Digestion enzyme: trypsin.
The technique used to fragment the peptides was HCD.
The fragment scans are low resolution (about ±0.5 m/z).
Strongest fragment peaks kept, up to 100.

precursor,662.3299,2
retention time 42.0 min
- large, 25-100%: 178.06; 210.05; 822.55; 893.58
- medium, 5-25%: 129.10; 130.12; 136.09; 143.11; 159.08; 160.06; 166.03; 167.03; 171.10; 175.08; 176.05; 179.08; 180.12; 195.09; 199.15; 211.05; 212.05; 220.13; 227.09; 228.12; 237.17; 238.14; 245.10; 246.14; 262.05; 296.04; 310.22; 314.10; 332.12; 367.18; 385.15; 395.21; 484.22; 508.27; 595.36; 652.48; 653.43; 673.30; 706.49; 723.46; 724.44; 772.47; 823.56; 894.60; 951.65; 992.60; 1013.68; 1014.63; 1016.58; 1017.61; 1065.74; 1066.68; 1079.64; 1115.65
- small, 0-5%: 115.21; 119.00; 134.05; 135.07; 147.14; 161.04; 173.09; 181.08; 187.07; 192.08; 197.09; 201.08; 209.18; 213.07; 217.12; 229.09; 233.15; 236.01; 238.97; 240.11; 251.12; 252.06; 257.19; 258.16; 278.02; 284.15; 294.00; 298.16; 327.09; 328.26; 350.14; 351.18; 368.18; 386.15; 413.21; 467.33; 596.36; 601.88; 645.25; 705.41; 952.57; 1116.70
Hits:
1. EDSVAVQSYVAR [99%]
Modified residues: none
Theoretical neutral mass: 1322.6466 Da
Cleavages seen: 8 of 11
Order not shown by the fragments: E1-D2, Y9-A11
Matched peaks: immonium Y at 136.09 | y1 at 175.08 | a2 at 217.12 | b2-H2O at 227.09 | b2 at 245.10 | b3-H2O at 314.10 | y3-NH3 at 328.26 | b3 at 332.12 | b4-H2O at 413.21 | b5-H2O at 484.22 | y4 at 508.27 | y5 at 595.36 | y5 isotope at 596.36 | y6-H2O at 705.41 | y6-NH3 at 706.49 | y6 at 723.46 | y6 isotope at 724.44 | y7 at 822.55 | y7 isotope at 823.56 | y8 at 893.58 | y8 isotope at 894.60 | y9 at 992.60 | y10 at 1079.64